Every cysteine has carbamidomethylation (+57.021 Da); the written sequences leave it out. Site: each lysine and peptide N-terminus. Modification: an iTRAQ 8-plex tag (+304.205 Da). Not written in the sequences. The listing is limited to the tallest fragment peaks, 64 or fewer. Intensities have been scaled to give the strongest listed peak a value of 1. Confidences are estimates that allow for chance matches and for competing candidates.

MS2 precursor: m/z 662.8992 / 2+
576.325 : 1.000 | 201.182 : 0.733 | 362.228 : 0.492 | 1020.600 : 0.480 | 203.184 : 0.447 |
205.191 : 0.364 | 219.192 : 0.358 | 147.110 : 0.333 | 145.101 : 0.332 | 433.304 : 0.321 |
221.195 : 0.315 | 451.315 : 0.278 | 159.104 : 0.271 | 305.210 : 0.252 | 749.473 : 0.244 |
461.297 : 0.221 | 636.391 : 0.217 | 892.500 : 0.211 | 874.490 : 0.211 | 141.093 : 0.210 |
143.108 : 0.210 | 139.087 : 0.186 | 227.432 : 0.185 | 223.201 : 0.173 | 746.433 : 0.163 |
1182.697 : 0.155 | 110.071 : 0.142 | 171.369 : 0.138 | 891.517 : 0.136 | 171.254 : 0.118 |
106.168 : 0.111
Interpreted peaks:
305.210 intact tag
362.228 b1
433.304 a2
451.315 y1
461.297 b2
576.325 b3
636.391 y3
746.433 b5
749.473 y4
874.490 b6
Possible sequences: {"GVDLGQK": 0.99}
Molecular formula: C44[13C]14H101N15[15N]2O17; Theoretical neutral mass: 1323.7972 Da; Precursor error: -10.1 ppm; From protein: Ras-related protein Rab-24 (RAB24, A0A452E3V4); Location: 186-192; Species: Capra hircus

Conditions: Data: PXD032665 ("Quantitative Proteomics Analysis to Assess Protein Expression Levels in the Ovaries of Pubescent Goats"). Origin (species): Capra hircus. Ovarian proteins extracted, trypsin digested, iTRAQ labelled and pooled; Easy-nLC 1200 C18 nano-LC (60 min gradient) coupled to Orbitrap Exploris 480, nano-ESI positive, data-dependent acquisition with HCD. The peptides come from proteins digested with trypsin.